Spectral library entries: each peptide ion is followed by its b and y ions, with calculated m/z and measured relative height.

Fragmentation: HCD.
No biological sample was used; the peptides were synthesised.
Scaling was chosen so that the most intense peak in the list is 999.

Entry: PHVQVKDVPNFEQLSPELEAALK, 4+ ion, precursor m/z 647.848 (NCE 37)
147.113	210	y(1)
235.119	930	b(2)
260.197	147	y(2)
331.234	119	y(3)
334.187	199	b(3)
334.191	199	b(9)^3+
402.271	282	y(4)
402.722	90	b(7)^2+
421.228	22	b(11)^3+
435.750	599	y(8)^2+
452.256	193	b(8)^2+
462.246	246	b(4)
479.266	51	y(9)^2+
500.782	51	b(9)^2+
531.314	221	y(5)
557.804	470	b(10)^2+
561.314	300	b(5)
631.338	329	b(11)^2+
644.398	362	y(6)
689.409	46	b(6)
695.859	262	b(12)^2+
752.402	29	y(20)^3+
759.889	299	b(13)^2+
773.440	247	y(7)
804.436	103	b(7)
816.431	50	b(14)^2+
843.441	26	y(15)^2+
870.493	999	y(8)
903.505	257	b(8)
957.525	242	y(9)
1070.609	61	y(10)
1390.711	37	b(12)

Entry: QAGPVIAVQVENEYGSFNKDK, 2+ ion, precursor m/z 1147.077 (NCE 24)
147.113	37	y(1)
200.103	45	b(2)
257.124	52	b(3)
262.140	102	y(2)
390.235	107	y(3)
453.246	226	b(5)
504.278	184	y(4)
566.330	421	b(6)
637.367	226	b(7)
651.346	61	y(5)
736.435	340	b(8)
738.378	120	y(6)
795.400	316	y(7)
864.415	104	y(15)^2+
864.494	136	b(9)
920.957	92	y(16)^2+
958.463	340	y(8)
963.562	170	b(10)
1019.018	418	y(18)^2+
1047.529	999	y(19)^2+
1074.024	222	b(20)^2+
1083.047	161	y(20)^2+
1087.505	145	y(9)
1092.605	81	b(11)
1201.548	270	y(10)
1330.591	343	y(11)
1335.690	91	b(13)
1429.659	377	y(12)
1498.754	85	b(14)
1557.718	679	y(13)
1656.786	476	y(14)
1727.823	749	y(15)
1840.908	273	y(16)

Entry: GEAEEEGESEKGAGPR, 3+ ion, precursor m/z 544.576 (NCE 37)
165.100	169	y(3)^2+
175.119	200	y(1)
187.071	783	b(2)
258.108	311	b(3)
329.193	281	y(3)
401.214	430	y(8)^2+
457.252	881	y(5)
465.736	203	y(9)^2+
494.246	942	y(10)^2+
558.768	785	y(11)^2+
585.347	406	y(6)
623.289	705	y(12)^2+
687.810	999	y(13)^2+
714.389	353	y(7)
801.421	504	y(8)

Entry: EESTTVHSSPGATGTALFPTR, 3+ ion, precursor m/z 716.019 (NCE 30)
175.119	172	y(1)
259.092	270	b(2)
260.648	28	y(4)^2+
346.124	47	b(3)
373.219	725	y(3)
520.288	999	y(4)
592.265	72	b(12)^2+
594.822	112	y(12)^2+
633.372	941	y(5)
642.789	52	b(13)^2+
647.288	52	b(6)
671.299	54	b(14)^2+
704.409	592	y(6)
750.384	61	y(15)^2+
784.347	54	b(7)
805.457	279	y(7)
862.478	522	y(8)
944.482	110	y(19)^2+
963.526	190	y(9)
1034.563	47	y(10)
1091.584	93	y(11)
1183.523	142	b(12)
1188.637	93	y(12)
1362.701	48	y(14)